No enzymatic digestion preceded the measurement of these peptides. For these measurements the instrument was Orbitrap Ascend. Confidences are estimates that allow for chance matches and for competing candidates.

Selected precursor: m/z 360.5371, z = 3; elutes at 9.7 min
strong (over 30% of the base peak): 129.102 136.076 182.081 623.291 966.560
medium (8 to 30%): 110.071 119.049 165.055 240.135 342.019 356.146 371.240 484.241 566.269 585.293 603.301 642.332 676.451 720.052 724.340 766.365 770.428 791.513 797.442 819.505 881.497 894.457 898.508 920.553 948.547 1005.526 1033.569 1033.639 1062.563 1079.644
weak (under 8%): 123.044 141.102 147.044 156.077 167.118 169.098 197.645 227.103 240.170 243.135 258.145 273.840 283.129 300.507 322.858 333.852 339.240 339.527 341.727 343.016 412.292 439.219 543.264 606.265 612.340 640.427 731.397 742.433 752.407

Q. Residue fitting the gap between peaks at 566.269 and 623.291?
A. A difference of 57.022 is observed; it matches glycine (G), residue mass 57.021.

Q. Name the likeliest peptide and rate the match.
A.
1. KKVTGGRNGY: confident

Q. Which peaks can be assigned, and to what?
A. 129.102 -> b(2)++ | 136.076 -> immonium Y | 182.081 -> y(1) | 240.135 -> int(VTG-H2O) | 240.170 -> b(2)-NH3 | 258.145 -> int(VTG) | 339.240 -> b(3)-NH3 | 566.269 -> y(5) | 606.265 -> y(6)-NH3 | 623.291 -> y(6) | 724.340 -> y(7) | 881.497 -> b(9)-NH3

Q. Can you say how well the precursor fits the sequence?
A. Compared with the calculated m/z (360.5367), the error amounts to +1.0 ppm.

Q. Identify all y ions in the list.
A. y1, y5, y6 and y7.

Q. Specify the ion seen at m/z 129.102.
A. What appears at m/z 129.102 is b(2)++, namely the first 2 residues (KK), charge 2+.

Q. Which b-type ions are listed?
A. b2.